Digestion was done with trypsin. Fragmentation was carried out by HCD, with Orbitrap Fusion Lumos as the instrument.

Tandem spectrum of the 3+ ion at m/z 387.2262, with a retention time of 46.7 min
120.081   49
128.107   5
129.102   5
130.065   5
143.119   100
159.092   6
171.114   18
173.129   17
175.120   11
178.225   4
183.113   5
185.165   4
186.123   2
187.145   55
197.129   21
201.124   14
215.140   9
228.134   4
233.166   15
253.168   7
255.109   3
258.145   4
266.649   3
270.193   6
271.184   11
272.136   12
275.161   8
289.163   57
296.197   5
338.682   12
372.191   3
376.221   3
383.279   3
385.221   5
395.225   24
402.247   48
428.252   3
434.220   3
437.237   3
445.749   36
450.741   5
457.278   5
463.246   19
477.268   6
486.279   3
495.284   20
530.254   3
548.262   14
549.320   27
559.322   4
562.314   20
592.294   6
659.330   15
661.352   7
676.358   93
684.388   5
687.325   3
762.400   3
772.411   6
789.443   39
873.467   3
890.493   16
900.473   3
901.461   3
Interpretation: GLVTINVC[+57.0215]RK
Probability: 0.99
Other contenders: none
Modified residues: carbamidomethylation on C8; Theoretical neutral mass: 1158.6543 Da; Precursor mass error: +2.1 ppm; Neutral mass: 1158.657 Da; Residues the ladder does not order: G1-L2, C8-K10
What each peak is: 129.102 -> y1-H2O, 143.119 -> a2, 171.114 -> b2, 173.129 -> internal VT-CO, 183.113 -> internal VT-H2O, 187.145 -> internal TI-CO, 197.129 -> internal TI-H2O, 201.124 -> internal VT, 215.140 -> internal TI, 228.134 -> internal IN, 338.682 -> y5++, 395.225 -> y6++, 428.252 -> internal VTIN, 437.237 -> y7-NH3++, 445.749 -> y7++, 463.246 -> y3, 486.279 -> y8-H2O++, 495.284 -> y8++, 530.254 -> internal NVC[+57.0215]R, 562.314 -> y4, 659.330 -> y5-NH3, 676.358 -> y5, 772.411 -> y6-NH3, 789.443 -> y6, 873.467 -> y7-NH3, 890.493 -> y7